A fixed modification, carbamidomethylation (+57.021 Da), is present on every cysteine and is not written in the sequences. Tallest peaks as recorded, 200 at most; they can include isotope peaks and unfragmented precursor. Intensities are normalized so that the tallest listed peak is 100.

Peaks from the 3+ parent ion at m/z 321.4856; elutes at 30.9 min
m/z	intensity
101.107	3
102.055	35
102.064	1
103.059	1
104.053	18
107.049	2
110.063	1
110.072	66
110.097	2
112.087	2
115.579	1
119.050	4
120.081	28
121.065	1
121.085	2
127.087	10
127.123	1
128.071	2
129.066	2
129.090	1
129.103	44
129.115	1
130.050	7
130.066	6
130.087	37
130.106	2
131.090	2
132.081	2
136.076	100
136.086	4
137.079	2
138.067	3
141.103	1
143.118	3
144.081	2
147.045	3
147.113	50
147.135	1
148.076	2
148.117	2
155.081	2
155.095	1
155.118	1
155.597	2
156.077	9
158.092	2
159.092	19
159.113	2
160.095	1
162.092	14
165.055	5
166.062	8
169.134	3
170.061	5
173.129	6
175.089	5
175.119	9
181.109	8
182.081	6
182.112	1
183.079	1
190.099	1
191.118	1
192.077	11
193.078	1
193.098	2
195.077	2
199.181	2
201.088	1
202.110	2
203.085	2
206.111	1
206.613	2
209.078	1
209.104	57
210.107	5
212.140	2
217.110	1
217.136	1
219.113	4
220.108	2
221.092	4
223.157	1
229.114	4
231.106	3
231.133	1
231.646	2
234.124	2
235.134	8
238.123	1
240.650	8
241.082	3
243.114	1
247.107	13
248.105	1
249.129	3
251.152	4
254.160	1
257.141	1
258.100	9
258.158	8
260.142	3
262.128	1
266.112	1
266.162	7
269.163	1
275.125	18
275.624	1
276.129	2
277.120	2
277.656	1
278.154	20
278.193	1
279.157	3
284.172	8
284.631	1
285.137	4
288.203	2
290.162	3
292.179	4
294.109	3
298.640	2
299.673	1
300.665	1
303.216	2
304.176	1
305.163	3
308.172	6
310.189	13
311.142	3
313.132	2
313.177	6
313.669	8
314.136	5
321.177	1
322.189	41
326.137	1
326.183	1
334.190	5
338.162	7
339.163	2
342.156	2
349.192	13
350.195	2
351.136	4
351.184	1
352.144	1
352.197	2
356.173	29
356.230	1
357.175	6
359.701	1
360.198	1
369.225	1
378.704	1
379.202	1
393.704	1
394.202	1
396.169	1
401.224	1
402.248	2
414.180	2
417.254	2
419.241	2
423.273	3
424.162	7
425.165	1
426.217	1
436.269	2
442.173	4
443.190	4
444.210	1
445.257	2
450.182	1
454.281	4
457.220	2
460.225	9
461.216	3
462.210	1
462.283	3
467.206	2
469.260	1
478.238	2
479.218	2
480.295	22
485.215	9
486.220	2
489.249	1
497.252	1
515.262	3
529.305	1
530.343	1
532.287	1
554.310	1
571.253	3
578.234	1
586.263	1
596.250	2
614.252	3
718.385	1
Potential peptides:
  AHFEEAMK (confident)
Theoretical neutral mass: 961.4328 Da | Share of listed intensity explained: 42% | Cleavages seen: 6 of 7 | Protein: vesicle-fusing ATPase (ter94, Q2V0H5) | Precursor neutral mass: 961.435 Da | Order taken from the database: A1-H2
Peak assignments: imm(K) = 101.107 | imm(E) = 102.055 | imm(E) isotope = 103.059 | imm(M) = 104.053 | imm(H) = 110.072 | imm(F) = 120.081 | imm(F) isotope = 121.085 | y1-H2O = 129.103 | y1-NH3 = 130.087 | y1-NH3 isotope = 131.090 | y1 = 147.113 | y1 isotope = 148.117 | a2 = 181.109 | a2 isotope = 182.112 | b2 = 209.104 | b2 isotope = 210.107 | y4-NH3²⁺ = 231.106 | b4²⁺ = 243.114 | y2-H2O = 260.142 | y2 = 278.154 | y2 isotope = 279.157 | b3-H2O = 338.162 | b3-H2O isotope = 339.163 | y3 = 349.192 | y3 isotope = 350.195 | b3 = 356.173 | b3 isotope = 357.175 | internal-HFE-H2O = 396.169 | internal-HFE = 414.180 | a4 = 457.220 | y4-H2O = 460.225 | b4-H2O = 467.206 | y4 = 478.238 | b4 = 485.215 | b4 isotope = 486.220 | b5-H2O = 596.250

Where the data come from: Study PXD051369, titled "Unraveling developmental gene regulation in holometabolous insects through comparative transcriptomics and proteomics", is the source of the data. Material from Bombyx mori was analysed. The sample: material: whole animal; time: pupa, day 3 post-pupation; stage: pupa. Protease used: trypsin. Tandem mass spectra were obtained on Orbitrap Exploris 480 by means of HCD fragmentation.